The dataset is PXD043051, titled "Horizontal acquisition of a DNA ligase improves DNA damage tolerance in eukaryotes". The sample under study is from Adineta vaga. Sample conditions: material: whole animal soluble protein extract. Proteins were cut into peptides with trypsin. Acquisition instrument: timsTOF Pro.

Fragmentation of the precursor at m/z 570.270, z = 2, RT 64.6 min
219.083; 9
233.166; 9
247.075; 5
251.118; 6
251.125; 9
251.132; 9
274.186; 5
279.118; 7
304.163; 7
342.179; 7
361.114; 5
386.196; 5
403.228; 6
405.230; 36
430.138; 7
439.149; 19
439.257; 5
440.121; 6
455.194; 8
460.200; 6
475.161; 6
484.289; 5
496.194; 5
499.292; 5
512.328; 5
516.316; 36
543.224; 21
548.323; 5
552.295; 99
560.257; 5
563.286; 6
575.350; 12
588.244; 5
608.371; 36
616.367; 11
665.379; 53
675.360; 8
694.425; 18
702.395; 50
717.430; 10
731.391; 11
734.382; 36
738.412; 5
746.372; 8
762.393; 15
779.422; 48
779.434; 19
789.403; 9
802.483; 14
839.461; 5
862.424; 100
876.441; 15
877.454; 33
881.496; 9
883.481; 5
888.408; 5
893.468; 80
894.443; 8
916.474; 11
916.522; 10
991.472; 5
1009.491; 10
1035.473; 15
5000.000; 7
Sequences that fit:
1. DMNNLFMVR 0.99
PTMs: none
Molecular formula: C48H78N14O14S2
Monoisotopic mass: 1138.5263 Da
Explained intensity: 37%
Bonds covered: 6 of 8
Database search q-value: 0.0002
Measured neutral mass: 1138.525 Da
Fragment ions:
* 219.083 = a2
* 247.075 = b2
* 274.186 = y2
* 342.179 = int NNL
* 361.114 = b3
* 405.230 = y3
* 475.161 = b4
* 552.295 = y4
* 588.244 = b5
* 665.379 = y5
* 762.393 = y6-NH3
* 779.422 = y6
* 876.441 = y7-NH3
* 893.468 = y7
Apparently also in the isolation window: MFC[+57.0215]WLVER/2 at m/z 570.77, with b2 279.118, y2 304.163, y3 403.228, b3 439.149, y4 516.316, y5 702.395, y6 862.424, y7 1009.491